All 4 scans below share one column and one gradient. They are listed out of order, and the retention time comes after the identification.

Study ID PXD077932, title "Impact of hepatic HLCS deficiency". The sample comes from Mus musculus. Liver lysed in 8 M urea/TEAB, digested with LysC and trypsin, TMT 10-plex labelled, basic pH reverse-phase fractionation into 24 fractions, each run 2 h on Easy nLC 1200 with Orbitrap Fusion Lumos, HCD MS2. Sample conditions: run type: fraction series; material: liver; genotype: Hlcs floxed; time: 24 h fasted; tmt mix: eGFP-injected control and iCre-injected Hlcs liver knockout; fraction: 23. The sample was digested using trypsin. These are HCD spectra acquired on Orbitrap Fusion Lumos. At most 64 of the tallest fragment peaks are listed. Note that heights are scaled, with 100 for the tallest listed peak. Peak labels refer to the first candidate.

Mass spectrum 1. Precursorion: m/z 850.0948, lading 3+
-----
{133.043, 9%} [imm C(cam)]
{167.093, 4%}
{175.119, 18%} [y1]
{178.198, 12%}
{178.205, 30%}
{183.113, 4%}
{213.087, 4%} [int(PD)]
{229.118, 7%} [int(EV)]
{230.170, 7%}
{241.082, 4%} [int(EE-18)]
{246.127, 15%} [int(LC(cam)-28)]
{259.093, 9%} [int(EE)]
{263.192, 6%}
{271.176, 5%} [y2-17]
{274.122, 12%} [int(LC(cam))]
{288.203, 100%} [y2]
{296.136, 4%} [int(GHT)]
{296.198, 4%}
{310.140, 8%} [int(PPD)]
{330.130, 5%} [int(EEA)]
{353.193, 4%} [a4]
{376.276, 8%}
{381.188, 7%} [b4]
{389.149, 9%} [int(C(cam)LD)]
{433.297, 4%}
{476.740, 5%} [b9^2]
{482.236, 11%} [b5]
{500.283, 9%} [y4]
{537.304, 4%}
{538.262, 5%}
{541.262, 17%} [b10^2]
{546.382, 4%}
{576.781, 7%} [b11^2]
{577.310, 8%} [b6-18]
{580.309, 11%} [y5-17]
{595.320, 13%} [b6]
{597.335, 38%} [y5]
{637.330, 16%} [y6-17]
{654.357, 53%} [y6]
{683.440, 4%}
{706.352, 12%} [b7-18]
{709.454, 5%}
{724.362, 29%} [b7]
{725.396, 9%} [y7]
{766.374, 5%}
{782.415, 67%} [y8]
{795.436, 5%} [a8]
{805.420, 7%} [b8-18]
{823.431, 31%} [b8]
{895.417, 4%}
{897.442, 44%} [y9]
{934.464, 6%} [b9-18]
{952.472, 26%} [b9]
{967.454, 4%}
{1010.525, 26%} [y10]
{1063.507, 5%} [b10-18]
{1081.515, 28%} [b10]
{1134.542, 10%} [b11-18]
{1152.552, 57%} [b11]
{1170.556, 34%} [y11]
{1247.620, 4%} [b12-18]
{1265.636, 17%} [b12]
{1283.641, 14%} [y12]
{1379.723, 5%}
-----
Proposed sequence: SVGHTLEVEEALLC(cam)LDGAGPPDLR - 99%
Recorded at 70.2 min

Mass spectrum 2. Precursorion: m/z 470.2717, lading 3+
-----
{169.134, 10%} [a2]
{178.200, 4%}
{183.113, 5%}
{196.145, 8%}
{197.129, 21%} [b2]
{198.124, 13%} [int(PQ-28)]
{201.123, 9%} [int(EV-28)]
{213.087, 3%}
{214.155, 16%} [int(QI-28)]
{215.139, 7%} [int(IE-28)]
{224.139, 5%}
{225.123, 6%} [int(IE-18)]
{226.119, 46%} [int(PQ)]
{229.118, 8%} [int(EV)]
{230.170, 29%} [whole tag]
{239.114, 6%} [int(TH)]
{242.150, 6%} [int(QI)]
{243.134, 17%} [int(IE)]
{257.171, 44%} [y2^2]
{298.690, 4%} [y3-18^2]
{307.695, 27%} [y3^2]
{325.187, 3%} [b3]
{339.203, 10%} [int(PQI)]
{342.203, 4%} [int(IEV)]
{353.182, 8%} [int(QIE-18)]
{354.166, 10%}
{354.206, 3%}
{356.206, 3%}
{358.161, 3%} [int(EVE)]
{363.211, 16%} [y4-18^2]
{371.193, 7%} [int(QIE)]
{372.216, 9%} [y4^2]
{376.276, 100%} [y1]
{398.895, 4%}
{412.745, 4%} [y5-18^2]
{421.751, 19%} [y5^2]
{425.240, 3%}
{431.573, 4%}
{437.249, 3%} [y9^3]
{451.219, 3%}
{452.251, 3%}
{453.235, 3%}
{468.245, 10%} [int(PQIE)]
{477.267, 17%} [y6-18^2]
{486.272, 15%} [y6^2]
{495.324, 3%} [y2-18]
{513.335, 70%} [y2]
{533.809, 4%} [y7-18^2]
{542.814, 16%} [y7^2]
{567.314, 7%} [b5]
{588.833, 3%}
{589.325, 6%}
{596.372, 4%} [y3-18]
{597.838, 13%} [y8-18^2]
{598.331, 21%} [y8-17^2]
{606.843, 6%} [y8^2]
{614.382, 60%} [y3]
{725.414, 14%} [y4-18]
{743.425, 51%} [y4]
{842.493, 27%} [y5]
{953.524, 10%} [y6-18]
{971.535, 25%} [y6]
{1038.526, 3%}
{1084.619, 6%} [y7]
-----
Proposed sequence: VPQIEVETHK(tmt) - 99%
Recorded at 36.9 min

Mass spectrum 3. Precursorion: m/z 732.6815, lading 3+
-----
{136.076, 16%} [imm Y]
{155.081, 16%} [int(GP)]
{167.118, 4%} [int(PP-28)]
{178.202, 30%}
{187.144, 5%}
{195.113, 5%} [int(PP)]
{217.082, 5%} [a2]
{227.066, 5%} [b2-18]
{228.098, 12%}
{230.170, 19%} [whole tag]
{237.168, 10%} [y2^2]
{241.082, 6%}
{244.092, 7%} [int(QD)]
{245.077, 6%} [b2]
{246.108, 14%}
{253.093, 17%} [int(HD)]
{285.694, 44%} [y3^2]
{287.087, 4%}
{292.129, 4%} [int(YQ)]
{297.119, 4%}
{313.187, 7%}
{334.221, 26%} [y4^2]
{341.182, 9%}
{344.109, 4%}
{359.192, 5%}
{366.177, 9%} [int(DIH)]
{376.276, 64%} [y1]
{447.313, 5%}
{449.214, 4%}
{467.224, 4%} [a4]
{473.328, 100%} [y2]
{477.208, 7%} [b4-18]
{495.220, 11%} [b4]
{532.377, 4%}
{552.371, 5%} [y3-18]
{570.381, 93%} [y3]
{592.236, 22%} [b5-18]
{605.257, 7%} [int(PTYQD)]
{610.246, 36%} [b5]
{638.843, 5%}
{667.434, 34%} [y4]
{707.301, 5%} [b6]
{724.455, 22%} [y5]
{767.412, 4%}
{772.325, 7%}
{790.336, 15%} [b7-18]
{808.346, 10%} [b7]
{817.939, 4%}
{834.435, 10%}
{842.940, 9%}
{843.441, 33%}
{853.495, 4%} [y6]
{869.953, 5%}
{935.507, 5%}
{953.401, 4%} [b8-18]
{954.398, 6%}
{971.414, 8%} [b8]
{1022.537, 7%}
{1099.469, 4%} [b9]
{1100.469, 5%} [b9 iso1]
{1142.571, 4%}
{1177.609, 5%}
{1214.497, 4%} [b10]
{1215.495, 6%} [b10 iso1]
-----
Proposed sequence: EDIHDPTYQDEEGPPPK(tmt) - 99%
Recorded at 37.9 min

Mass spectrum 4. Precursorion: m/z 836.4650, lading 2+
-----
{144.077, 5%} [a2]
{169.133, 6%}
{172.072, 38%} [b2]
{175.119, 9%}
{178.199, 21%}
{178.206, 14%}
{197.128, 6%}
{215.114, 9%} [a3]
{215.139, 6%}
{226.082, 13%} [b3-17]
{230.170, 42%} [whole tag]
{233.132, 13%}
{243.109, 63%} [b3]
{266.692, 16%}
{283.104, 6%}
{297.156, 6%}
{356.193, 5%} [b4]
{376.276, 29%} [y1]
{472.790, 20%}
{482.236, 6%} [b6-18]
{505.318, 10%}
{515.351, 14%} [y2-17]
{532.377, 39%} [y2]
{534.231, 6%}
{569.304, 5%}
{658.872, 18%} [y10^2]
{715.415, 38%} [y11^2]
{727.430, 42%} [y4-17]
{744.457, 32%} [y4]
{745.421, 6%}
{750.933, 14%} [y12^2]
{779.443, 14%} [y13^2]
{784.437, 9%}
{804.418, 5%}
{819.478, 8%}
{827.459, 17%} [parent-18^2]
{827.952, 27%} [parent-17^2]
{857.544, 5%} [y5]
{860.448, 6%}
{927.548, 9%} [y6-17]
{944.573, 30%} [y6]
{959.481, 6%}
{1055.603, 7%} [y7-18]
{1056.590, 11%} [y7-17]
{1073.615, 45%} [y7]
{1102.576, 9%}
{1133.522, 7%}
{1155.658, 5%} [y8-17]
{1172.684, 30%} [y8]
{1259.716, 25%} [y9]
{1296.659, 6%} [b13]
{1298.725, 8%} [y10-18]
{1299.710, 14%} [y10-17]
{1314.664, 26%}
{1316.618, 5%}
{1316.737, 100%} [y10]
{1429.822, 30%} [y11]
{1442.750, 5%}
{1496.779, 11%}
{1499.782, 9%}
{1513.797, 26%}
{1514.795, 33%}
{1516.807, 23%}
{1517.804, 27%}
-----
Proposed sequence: NGALGSVESLPDRK(tmt) - 99%
Recorded at 44.3 min